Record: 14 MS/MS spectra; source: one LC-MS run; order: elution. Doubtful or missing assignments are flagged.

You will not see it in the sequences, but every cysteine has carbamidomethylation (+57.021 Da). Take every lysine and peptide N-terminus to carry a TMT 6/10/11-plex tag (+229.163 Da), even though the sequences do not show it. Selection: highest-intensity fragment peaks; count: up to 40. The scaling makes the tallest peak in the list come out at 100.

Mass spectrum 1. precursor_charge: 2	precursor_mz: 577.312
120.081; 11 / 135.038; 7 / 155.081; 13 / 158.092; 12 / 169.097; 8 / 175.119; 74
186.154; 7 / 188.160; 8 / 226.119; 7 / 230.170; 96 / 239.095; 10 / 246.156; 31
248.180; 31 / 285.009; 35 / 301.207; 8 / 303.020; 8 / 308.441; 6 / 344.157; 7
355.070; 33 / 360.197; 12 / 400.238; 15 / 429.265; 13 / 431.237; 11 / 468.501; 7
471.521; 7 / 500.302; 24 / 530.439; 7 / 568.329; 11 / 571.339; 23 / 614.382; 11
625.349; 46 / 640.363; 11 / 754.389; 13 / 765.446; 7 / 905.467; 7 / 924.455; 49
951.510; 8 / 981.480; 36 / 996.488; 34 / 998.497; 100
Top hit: no reliable match
Observed mass: 1152.609 Da

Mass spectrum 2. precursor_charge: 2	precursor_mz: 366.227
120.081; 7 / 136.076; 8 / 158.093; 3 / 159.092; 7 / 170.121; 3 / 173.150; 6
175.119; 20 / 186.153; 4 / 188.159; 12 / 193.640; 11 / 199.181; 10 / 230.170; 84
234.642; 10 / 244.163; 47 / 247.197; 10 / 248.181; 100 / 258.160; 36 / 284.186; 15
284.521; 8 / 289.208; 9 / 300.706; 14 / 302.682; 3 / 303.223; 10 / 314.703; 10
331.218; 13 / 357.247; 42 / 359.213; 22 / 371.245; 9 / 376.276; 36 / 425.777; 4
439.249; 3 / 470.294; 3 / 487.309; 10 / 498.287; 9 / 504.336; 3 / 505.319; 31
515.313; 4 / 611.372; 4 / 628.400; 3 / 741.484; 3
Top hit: none found
Observed mass: 730.439 Da

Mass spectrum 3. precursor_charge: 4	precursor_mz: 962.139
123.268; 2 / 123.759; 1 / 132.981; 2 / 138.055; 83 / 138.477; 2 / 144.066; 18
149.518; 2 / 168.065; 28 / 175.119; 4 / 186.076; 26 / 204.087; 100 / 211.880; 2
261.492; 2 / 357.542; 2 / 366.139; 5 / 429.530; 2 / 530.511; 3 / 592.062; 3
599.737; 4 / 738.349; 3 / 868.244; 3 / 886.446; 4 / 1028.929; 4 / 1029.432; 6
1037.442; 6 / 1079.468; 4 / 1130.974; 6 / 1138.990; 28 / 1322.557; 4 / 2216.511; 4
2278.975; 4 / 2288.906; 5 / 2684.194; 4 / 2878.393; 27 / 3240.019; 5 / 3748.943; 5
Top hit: not identified
Observed mass: 3844.527 Da

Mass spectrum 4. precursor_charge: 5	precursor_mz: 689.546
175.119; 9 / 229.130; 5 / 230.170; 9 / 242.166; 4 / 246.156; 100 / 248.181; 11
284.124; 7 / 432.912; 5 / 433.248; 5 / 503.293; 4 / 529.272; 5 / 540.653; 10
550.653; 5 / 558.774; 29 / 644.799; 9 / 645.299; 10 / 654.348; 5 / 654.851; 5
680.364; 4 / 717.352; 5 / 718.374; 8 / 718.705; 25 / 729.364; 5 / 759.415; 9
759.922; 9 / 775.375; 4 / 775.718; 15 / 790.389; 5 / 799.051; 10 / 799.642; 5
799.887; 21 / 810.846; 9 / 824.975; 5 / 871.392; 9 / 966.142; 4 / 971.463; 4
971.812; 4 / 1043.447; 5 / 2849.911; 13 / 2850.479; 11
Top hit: no reliable match
Observed mass: 3442.694 Da

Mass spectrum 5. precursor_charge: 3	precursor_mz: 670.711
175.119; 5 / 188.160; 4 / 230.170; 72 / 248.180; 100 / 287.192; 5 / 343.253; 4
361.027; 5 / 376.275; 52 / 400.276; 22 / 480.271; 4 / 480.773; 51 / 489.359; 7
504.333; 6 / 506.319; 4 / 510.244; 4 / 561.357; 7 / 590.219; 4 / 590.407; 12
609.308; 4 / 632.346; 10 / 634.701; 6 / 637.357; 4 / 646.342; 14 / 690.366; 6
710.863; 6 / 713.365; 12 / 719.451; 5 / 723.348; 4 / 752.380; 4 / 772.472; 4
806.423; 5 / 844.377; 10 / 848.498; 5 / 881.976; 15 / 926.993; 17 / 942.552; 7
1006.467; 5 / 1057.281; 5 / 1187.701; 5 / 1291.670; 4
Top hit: no peptide assigned
Observed mass: 2009.111 Da

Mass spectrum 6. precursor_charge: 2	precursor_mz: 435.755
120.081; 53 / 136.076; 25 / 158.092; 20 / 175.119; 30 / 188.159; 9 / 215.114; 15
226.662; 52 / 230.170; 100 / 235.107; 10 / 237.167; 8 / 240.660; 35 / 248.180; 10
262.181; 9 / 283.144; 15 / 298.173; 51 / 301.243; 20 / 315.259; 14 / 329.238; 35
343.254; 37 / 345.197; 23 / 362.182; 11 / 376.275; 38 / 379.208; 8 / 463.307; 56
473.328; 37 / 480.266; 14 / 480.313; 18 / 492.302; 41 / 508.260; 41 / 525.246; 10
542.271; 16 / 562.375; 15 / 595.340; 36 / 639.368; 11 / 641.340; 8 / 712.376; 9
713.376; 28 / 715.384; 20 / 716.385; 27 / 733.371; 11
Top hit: no confident match
Observed mass: 869.495 Da

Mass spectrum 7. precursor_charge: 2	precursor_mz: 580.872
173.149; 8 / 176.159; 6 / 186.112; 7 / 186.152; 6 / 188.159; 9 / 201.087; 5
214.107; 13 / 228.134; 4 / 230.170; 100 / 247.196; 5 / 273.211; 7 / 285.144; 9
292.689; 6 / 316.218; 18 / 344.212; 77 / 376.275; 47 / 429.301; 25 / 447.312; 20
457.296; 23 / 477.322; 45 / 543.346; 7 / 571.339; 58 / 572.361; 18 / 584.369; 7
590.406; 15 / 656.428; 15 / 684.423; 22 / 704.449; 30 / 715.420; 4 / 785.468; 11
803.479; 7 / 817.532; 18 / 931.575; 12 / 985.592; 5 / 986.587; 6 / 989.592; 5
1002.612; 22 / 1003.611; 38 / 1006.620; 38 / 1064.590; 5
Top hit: NLGSIAK
Match confidence: low
Observed mass: 1159.729 Da
Annotated peaks: {"y1": 376.275, "y2": 447.312, "y5": 704.449, "y6": 817.532, "b1": 344.212, "b2": 457.296, "b6": 785.468, "a1": 316.218, "a2": 429.301, "precursor-17^2+": 572.361, "whole tag": 230.170}

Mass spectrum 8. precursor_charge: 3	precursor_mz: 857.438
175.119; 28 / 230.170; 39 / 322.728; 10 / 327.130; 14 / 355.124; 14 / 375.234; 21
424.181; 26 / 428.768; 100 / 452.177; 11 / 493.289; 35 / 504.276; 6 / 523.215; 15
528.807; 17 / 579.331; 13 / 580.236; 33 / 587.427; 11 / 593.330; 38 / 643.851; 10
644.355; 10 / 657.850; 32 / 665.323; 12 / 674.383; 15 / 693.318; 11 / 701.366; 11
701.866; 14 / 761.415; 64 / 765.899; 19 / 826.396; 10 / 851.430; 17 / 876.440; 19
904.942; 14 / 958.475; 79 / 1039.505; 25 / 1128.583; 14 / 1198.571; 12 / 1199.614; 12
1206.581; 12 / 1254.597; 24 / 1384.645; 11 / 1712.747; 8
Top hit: no confident match
Observed mass: 2569.292 Da

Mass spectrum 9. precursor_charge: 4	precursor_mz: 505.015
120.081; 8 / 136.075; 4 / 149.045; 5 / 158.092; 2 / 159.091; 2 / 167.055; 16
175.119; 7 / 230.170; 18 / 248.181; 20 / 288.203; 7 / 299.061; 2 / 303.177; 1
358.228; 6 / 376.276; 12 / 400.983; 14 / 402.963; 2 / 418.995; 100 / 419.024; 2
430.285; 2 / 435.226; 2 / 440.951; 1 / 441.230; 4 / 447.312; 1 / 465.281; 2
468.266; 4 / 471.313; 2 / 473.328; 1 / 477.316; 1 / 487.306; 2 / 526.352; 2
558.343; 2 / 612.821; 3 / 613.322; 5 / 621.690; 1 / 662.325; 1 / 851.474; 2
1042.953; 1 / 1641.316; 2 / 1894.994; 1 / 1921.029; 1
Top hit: no confident match
Observed mass: 2016.031 Da

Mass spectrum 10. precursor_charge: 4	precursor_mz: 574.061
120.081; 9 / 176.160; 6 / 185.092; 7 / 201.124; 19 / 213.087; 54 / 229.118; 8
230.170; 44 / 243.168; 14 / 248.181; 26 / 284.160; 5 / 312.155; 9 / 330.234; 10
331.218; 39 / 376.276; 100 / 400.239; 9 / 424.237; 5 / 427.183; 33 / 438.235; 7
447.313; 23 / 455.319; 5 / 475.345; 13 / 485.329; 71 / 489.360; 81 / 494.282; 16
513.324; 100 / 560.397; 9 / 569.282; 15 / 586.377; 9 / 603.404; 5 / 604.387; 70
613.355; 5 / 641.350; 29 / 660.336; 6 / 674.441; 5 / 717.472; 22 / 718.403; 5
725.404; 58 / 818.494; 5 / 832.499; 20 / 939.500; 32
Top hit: unassigned
Observed mass: 2292.215 Da

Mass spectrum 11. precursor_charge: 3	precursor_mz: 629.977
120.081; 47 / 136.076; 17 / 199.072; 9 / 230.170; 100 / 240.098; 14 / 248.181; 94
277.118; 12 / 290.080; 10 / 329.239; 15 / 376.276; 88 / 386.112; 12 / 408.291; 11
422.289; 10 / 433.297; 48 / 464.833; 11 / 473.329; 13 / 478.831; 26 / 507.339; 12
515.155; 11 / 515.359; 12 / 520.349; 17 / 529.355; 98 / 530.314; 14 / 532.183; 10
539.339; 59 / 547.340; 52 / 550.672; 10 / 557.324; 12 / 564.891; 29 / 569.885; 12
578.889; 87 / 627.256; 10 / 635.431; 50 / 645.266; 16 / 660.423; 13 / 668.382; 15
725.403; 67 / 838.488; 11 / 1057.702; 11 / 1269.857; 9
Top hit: unidentified
Observed mass: 1886.909 Da

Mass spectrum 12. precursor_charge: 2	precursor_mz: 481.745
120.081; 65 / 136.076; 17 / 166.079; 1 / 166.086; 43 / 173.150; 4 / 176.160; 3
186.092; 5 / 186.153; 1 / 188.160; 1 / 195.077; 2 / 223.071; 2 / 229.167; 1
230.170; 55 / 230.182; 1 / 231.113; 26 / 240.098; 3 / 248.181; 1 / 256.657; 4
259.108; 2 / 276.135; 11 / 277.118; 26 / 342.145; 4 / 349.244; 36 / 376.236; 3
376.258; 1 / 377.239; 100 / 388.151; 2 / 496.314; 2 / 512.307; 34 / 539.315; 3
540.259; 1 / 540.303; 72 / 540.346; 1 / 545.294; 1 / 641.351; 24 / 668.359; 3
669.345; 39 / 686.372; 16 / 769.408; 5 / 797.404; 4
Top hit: no confident match
Observed mass: 961.475 Da

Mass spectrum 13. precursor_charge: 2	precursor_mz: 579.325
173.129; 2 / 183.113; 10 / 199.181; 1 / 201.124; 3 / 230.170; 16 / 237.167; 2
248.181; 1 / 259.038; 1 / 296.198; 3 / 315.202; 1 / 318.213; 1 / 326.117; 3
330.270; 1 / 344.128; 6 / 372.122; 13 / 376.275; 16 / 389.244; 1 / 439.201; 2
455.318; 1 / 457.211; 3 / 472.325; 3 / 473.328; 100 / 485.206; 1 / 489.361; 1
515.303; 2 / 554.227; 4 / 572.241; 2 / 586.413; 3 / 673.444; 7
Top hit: unknown
Observed mass: 1156.635 Da

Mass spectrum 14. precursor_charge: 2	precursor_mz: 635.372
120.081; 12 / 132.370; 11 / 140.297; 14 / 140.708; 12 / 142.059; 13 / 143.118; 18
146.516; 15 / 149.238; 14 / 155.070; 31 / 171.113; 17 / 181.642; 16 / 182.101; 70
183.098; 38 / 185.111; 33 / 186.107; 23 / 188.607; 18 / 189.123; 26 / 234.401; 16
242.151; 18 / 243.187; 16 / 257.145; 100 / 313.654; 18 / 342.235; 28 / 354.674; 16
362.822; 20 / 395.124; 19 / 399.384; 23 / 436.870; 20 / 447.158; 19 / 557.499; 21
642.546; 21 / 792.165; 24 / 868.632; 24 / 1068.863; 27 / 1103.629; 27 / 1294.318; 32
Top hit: unassigned
Observed mass: 1268.729 Da

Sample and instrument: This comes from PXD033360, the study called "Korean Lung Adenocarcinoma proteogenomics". Derived from Homo sapiens. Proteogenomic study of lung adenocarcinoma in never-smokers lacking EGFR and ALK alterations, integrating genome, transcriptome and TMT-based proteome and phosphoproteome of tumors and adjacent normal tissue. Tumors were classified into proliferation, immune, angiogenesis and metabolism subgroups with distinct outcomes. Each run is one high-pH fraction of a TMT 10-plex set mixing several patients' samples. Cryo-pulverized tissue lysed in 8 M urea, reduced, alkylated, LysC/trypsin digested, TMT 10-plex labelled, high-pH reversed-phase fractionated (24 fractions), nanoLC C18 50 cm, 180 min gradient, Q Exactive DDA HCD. Digestion of the proteins employed trypsin. MS/MS on Q Exactive, fragmentation by HCD.